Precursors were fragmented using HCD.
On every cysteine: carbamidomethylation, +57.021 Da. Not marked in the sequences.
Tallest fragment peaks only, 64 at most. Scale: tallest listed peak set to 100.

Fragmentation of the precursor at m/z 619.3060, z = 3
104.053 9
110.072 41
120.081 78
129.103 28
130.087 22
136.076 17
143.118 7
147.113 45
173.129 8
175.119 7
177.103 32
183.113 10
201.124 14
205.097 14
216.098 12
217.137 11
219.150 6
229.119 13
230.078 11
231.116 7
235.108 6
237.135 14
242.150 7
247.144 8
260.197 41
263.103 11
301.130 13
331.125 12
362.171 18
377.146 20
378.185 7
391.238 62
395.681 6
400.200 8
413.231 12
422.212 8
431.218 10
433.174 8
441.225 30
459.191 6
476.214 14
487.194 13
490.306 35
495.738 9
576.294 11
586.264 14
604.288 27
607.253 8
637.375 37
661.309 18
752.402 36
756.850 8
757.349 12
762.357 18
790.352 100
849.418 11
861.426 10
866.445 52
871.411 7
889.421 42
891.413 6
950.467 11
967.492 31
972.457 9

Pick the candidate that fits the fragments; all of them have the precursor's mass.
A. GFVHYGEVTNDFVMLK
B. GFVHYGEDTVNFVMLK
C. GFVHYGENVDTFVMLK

The answer is A.

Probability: 0.99
Assignments: 104.05 [imm. M]; 110.07 [imm. H]; 120.08 [imm. F]; 129.10 [y1-18]; 130.09 [y1-17]; 136.08 [imm. Y]; 147.11 [y1]; 173.13 [internal VT-28]; 177.10 [a2]; 183.11 [internal VT-18]; 201.12 [internal VT]; 205.10 [b2]; 216.10 [internal TN]; 219.15 [internal FV-28]; 229.12 [internal EV]; 230.08 [internal ND]; 231.12 [internal VM]; 235.11 [internal DF-28]; 237.14 [internal VH]; 247.14 [internal FV]; 260.20 [y2]; 263.10 [internal DF]; 301.13 [internal HY]; 331.13 [internal TND]; 362.17 [internal DFV]; 377.15 [internal NDF]; 378.19 [internal FVM]; 391.24 [y3]; 395.68 [b7(2+)]; 400.20 [internal VHY]; 413.23 [a4]; 441.23 [b4]; 476.21 [internal NDFV]; 487.19 [internal HYGE]; 490.31 [y4]; 495.74 [b9(2+)]; 576.29 [a5]; 604.29 [b5]; 637.38 [y5]; 661.31 [b6]; 752.40 [y6]; 762.36 [a7]; 790.35 [b7]; 849.42 [y7-17]; 861.43 [a8]; 866.45 [y7]; 871.41 [b8-18]; 889.42 [b8]; 950.47 [y8-17]; 967.49 [y8]; 972.46 [b9-18]